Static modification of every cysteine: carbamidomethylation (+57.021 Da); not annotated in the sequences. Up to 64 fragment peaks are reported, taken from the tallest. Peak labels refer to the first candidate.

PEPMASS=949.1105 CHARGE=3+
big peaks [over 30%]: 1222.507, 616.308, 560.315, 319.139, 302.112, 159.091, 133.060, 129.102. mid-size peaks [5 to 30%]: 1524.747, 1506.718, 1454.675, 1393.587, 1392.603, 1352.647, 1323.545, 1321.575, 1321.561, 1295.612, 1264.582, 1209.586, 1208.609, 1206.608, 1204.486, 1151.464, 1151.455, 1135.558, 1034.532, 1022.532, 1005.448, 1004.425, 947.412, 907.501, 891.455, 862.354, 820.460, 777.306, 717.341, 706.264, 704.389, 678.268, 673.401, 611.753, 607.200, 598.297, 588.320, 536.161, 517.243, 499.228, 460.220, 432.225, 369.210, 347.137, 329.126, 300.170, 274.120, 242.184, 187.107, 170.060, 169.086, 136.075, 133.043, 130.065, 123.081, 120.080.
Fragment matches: 159.091 [imm(W)], 319.139 [y2], 616.308 [b6], 302.112 [y2-NH3], 133.060 [y1], 560.315 [y4], 1222.507 [b12], 517.243 [b5], 1022.532 [y8], 1321.575 [b13], 1524.747 [y13], 1352.647 [y11], 347.137 [b3], 329.126 [b3-H2O], 907.501 [y7], 673.401 [y5], 460.220 [b4], 432.225 [y3], 1208.609 [y9], 120.080 [imm(F)], 1506.718 [y13-H2O], 499.228 [b5-H2O], 1392.603 [b14], 300.170 [int(IW)], 242.184 [int(LK)], 1151.464 [b11], 598.297 [b6-H2O], 947.412 [b9], 133.043 [imm(C(cam))], 820.460 [y6], 1004.425 [b10], 187.107 [b2], 1204.486 [b12-H2O], 274.120 [int(CL)]
ID: VSCLGVTDDGM(ox)AVATGSWDSFLKIWN (near certain)
Chemical formula: C125H189N31O41S2
Theoretical neutral mass: 2844.3099 Da
Explained intensity: 72%
Observed mass: 2844.310 Da

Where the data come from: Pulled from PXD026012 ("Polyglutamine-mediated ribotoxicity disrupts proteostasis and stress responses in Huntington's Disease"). The study's record names Homo sapiens and Mus musculus. Sample conditions: method: HCD, Orbitrap MS/MS peak list (MaxQuant). Digestion enzyme: trypsin. Where isotope peaks gave a fragment's charge, it was converted to its singly charged m/z.